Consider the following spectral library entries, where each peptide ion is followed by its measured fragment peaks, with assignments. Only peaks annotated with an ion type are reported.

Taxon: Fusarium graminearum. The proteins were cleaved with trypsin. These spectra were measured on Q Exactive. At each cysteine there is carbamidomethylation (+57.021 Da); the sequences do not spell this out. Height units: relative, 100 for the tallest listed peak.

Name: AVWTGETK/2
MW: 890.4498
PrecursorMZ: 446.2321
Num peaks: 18
72.08 76 V immonium
74.06 17 T immonium
84.05 24 E-H2O immonium
84.08 27 K-NH3 immonium
102.06 5 E immonium
129.10 32 y1-H2O+
130.09 9 y1-NH3+
143.12 100 a2+
147.11 17 y1+
159.09 43 W immonium
171.11 20 b2+
230.15 5 y2-H2O+
248.16 20 y2+
352.67 13 y6-NH3++
434.23 21 y4+
535.27 23 y5+
703.34 5 y6-H2O+
721.35 28 y6+
Assignment confidence: 99%